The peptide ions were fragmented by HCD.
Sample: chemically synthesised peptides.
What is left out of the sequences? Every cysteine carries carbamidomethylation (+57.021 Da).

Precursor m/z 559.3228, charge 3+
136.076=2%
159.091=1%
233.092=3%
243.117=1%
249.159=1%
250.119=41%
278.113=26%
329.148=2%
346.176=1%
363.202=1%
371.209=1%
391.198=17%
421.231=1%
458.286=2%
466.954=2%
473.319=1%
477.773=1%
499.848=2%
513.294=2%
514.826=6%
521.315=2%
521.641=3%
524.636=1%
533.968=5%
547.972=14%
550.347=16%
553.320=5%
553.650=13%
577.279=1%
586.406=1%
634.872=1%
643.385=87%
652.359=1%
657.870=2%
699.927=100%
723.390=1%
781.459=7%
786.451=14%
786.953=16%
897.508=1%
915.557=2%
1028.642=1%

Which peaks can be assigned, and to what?
699.927 is y12(2+), 643.385 is y11(2+), 250.119 is a2, 278.113 is b2, 391.198 is b3, 550.347 is y10(2+), 553.650 is precursor-NH3(3+), 781.459 is y13(2+), 514.826 is y9(2+), 553.320 is precursor-H2O(3+), 136.076 is imm Y, 915.557 is y8, 466.954 is y12(3+), 458.286 is y8(2+), 634.872 is y11-NH3(2+), 371.209 is int(IWA), 363.202 is a3, 159.091 is imm W, 586.406 is y5, 473.319 is y4, 577.279 is b4, 1028.642 is y9

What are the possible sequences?
NYIWALSEILRIGK (secure)